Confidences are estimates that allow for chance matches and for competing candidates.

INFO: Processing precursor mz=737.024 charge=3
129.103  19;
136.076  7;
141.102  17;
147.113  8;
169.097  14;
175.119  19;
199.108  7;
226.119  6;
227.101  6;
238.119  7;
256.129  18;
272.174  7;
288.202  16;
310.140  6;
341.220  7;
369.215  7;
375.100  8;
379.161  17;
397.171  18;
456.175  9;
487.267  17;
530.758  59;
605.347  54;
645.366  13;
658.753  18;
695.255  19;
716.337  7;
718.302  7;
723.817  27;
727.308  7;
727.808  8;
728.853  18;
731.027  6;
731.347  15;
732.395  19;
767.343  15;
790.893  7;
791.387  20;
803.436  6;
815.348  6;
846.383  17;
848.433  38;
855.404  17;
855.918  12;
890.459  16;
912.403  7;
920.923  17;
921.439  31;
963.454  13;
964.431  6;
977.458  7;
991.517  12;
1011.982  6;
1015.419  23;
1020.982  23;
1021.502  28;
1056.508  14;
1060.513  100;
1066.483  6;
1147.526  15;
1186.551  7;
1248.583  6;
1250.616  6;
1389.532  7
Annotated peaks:
* 175.119 = y1
* 272.174 = y2
* 645.366 = y6
* 732.395 = y7
* 803.436 = y8
* 890.459 = y9
* 991.517 = y10
* 1250.616 = y12
* 790.893 = y15++
* 855.404 = y16++
* 920.923 = y17++
* 977.458 = y18++
* 1020.982 = y19++
* 1056.508 = y20++
* 169.097 = b2
* 256.129 = b3
* 369.215 = b4
* 716.337 = b7
* 912.403 = y17-NH3++
* 1011.982 = y19-H2O++
* 238.119 = b3-H2O
* 141.102 = a2
* 341.220 = a4
* 731.027 = precursor-H2O+++
* 731.347 = precursor-NH3+++
Candidates:
- PASIMESDKGW[Oxidation]TSASTSGKPR (prob. 0.65)
- PASIM[Oxidation]ESDKGWTSASTSGKPR (prob. 0.35)
Protein: Parathyroid hormone/parathyroid hormone-related peptide receptor (PTH1R, Q03431); Species: Homo sapiens; Observed mass: 2208.050 Da

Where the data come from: Sample organism: Homo sapiens. The enzyme used for digestion was trypsin. Peptides were fragmented with HCD.